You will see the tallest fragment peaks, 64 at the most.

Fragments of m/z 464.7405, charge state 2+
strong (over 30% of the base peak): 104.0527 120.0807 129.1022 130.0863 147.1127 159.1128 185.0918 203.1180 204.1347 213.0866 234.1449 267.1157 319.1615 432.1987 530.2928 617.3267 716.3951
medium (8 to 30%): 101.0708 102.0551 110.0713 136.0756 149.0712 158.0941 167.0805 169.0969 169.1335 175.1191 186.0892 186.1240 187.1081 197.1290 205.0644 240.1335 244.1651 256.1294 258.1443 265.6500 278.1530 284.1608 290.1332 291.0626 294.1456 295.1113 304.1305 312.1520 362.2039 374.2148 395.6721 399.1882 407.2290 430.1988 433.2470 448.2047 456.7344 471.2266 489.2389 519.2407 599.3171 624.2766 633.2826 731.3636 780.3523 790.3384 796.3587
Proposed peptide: DPVSPASQK [99%]
Calculated monoisotopic mass: 927.4662 Da | Share of listed intensity explained: 45% | Bonds covered: 7 of 8 | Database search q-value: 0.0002 | Protein match: TP53-binding protein 1 (TP53BP1, Q12888) | Species: Homo sapiens | Precursor neutral mass: 927.466 Da
Labelled peaks:
  147.1127 y(1)+
  362.2039 y(3)+
  433.2470 y(4)+
  530.2928 y(5)+
  265.6500 y(5)++
  617.3267 y(6)+
  716.3951 y(7)+
  407.2290 y(8)++
  213.0866 b(2)+
  312.1520 b(3)+
  399.1882 b(4)+
  129.1022 y(1)-H2O+
  130.0863 y(1)-NH3+
  258.1443 y(2)-NH3+
  599.3171 y(6)-H2O+
  294.1456 b(3)-H2O+
  185.0918 a(2)+
  284.1608 a(3)+
  256.1294 int SPA
  101.0708 Imm-Q

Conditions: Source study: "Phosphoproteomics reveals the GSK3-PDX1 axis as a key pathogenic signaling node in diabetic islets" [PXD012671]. The study's record names Homo sapiens and Mus musculus. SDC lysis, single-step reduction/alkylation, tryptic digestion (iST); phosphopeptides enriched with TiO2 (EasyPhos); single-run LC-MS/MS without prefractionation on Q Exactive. Experimental condition: material: pancreatic islets. Digestion of the proteins employed trypsin. MS/MS on Q Exactive, fragmentation by HCD.